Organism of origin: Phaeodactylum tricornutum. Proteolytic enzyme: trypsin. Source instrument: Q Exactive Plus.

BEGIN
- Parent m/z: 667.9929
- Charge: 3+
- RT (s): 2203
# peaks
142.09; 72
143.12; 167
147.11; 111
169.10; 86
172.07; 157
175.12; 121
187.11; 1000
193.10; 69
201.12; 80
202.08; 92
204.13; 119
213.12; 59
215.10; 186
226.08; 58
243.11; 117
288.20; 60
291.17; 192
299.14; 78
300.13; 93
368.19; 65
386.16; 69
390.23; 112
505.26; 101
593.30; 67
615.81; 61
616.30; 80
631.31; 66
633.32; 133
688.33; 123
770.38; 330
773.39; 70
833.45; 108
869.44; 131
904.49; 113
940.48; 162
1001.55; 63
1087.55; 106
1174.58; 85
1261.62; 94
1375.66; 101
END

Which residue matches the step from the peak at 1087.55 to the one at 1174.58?
A difference of 87.03 is observed; it matches serine (S), residue mass 87.03.

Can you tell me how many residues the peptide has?
20 residues long.

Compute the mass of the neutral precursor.
Result 2000.957 Da; calc: (m/z − 1.00728) × 3.

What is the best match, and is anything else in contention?
DVNGAGINSSFAVHQDVSGK
ID confidence: 0.99
Alternatives: none

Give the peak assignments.
147.11 (y1+ +K), 204.13 (y2+ +G), 291.17 (y3+ +S), 390.23 (y4+ +V), 505.26 (y5+ +D), 633.32 (y6+ +Q), 770.38 (y7+ +H), 869.44 (y8+ +V), 940.48 (y9+ +A), 1087.55 (y10+ +F), 1174.58 (y11+ +S), 1261.62 (y12+ +S), 631.31 (y12++), 1375.66 (y13+ +N), 688.33 (y13++), 773.39 (y15++ +GI), 215.10 (b2+ +DV), 386.16 (b4+ +NG), 616.30 (y6-NH3+), 187.11 (a2+), 172.07 (int. NG), 202.08 (int. NS), 243.11 (int. NGA), 300.13 (int. NGAG)

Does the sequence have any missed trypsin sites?
No site was missed.